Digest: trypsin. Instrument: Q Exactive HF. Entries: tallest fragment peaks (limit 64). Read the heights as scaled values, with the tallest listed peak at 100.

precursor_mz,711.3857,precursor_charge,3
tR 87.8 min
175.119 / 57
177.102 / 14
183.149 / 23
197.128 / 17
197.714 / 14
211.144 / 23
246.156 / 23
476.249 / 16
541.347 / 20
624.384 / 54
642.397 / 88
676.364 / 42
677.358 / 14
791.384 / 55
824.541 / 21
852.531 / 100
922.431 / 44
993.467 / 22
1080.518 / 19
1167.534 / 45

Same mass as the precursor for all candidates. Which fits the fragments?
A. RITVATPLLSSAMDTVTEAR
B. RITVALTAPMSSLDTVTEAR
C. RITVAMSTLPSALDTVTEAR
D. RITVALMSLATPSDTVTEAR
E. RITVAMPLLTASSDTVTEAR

Option: A; peptide: RITVATPLLSSAMDTVTEAR. Matched b and y ions stand at 11 for A, 6 for B, 6 for C, 6 for D and 6 for E.

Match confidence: 99%
Ions assigned: b8 (852.53) | b6 (642.40) | y1 (175.12) | y7 (791.38) | b6-18 (624.38) | y11 (1167.53) | y8 (922.43) | y6 (676.36) | y2 (246.16) | int PL-28 (183.15) | int PL (211.14) | y9 (993.47) | a8 (824.54) | b5 (541.35) | y4 (476.25)